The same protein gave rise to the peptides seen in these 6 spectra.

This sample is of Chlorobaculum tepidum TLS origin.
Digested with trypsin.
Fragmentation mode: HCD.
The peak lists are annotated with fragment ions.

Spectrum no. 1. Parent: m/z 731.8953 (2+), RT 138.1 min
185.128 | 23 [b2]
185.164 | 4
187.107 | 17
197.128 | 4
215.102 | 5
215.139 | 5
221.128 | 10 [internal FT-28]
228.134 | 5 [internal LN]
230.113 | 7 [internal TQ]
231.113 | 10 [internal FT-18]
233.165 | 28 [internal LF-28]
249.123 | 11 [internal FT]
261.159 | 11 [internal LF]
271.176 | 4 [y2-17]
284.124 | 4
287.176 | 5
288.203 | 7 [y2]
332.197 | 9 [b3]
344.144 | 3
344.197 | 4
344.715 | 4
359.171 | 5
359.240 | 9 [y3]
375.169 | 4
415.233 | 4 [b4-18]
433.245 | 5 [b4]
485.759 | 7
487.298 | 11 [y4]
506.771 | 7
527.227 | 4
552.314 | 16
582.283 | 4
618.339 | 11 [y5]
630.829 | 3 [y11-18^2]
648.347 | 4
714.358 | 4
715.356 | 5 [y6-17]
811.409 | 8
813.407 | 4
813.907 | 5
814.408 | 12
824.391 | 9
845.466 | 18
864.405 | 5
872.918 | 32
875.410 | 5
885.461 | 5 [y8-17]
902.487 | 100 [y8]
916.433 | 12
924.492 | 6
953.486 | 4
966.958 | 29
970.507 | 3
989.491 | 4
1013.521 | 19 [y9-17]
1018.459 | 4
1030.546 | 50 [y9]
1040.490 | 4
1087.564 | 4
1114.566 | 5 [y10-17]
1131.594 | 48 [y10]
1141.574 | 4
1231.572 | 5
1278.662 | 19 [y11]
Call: ALFTQGLNMQALR
Posterior probability: 99%

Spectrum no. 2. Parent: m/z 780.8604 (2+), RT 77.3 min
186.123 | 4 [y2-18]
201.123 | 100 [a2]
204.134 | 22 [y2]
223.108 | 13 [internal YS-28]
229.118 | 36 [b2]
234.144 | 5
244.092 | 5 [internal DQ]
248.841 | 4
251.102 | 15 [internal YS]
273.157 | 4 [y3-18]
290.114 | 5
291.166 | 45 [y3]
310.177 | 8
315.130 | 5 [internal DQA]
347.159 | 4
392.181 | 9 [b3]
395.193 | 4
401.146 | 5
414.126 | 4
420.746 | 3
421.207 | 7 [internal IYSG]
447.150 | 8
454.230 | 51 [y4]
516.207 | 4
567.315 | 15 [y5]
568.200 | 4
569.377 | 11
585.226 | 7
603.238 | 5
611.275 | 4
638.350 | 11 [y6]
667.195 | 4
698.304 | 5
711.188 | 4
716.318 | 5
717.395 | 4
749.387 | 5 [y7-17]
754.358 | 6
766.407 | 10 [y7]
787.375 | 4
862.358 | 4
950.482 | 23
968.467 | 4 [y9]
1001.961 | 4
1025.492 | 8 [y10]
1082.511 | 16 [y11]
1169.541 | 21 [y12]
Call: DIYSGGSDQAIYSGK
Posterior probability: 99%

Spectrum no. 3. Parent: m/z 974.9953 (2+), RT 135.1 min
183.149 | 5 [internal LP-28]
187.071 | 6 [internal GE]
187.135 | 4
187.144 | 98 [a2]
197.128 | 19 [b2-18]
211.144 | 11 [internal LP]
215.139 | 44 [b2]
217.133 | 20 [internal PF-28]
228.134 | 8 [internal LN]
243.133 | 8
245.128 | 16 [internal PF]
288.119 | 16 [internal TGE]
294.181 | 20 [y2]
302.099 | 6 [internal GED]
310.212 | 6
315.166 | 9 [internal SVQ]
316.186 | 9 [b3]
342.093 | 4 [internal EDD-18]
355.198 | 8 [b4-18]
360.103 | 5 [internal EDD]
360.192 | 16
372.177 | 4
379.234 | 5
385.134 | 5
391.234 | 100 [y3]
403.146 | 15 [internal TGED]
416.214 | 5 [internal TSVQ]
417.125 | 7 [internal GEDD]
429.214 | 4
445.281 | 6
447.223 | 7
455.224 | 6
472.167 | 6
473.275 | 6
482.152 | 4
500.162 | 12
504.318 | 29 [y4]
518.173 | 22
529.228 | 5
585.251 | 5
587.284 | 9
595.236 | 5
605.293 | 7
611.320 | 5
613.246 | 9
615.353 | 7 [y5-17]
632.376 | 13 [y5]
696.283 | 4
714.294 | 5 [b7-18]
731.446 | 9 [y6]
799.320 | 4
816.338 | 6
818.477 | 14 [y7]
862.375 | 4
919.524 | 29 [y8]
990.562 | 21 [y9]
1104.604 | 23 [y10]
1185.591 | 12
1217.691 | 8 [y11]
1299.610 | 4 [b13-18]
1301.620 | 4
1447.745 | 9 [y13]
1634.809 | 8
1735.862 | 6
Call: TITGEDDLNATSVQLPFK
Posterior probability: 99%

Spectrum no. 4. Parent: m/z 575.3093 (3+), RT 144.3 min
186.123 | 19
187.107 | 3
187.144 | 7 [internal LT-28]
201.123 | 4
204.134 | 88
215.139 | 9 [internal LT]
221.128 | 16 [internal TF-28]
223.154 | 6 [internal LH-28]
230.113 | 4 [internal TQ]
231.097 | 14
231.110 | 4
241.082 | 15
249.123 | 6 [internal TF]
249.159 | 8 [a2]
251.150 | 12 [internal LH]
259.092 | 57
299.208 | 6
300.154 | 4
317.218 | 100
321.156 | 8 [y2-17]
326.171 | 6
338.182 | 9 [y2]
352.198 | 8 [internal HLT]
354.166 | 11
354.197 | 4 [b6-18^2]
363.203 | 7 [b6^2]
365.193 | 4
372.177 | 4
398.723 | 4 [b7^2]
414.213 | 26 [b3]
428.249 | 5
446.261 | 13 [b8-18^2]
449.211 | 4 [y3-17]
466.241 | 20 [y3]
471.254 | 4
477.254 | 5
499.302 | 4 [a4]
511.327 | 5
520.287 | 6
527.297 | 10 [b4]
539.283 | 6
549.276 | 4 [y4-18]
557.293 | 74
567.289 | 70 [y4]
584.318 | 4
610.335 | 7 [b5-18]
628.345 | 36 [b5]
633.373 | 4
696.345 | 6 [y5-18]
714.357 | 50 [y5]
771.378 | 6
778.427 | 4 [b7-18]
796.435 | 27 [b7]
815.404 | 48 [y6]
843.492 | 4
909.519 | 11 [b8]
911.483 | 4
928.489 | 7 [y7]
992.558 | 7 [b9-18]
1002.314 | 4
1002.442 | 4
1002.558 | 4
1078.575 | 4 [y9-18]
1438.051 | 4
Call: YLHLTPALTFTQYR
Posterior probability: 99%

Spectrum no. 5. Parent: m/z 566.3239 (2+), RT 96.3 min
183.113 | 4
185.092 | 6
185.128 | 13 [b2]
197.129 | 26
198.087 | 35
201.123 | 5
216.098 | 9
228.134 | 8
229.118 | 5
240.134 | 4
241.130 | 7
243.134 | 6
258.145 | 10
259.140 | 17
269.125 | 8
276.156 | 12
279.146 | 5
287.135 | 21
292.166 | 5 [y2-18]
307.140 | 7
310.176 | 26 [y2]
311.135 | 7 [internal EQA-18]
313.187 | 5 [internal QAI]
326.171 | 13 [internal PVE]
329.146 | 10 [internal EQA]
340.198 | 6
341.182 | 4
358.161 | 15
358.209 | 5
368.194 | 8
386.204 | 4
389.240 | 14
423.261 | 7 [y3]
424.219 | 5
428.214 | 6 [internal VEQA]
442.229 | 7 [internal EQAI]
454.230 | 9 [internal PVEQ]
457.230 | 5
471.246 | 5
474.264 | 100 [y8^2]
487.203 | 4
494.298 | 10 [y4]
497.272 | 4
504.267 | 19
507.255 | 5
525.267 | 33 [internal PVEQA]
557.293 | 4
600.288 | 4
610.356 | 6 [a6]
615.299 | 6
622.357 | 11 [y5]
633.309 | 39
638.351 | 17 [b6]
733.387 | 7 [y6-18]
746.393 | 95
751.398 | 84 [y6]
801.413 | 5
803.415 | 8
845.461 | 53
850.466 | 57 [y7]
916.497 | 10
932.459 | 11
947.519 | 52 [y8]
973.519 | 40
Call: ALPVEQAIYK
Posterior probability: 99%
Looks chimeric with: GTGAVLEDLEK [z=2] - 216.098 [b3]; 276.156 [y2]; 287.135 [b4]; 386.204 [b5]; 389.240 [y3]; 504.267 [y4]; 633.309 [y5]; 746.393 [y6]; 845.461 [y7]; 916.497 [y8]; 973.519 [y9]

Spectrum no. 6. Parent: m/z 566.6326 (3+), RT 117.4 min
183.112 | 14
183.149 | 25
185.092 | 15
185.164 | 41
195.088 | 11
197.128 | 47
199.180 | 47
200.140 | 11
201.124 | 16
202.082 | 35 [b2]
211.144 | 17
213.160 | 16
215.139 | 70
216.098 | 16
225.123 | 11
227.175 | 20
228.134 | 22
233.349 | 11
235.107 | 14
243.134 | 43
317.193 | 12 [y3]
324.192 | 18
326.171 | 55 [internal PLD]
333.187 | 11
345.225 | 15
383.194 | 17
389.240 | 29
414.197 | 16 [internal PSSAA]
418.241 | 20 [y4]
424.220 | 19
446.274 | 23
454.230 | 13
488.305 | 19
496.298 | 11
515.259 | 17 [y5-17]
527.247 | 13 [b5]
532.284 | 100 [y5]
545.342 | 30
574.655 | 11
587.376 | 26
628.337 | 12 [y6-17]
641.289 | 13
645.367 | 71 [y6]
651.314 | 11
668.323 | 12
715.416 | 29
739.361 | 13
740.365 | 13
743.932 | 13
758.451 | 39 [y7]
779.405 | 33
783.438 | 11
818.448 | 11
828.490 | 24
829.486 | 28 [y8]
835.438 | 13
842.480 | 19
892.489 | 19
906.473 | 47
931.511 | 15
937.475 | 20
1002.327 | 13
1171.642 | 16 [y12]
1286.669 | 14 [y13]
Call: SNPLDPSSAALLNTAAR
Posterior probability: 99%

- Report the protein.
  LPS-assembly protein LptD central domain-containing protein (CT0523, Q8KF09).

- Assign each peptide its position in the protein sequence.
  DIYSGGSDQAIYSGK (190-204), ALFTQGLNMQALR (524-536), TITGEDDLNATSVQLPFK (538-555), YLHLTPALTFTQYR (563-576), ALPVEQAIYK (829-838), SNPLDPSSAALLNTAAR (868-884).

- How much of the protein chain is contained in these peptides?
  Coverage 9% (87/963 residues).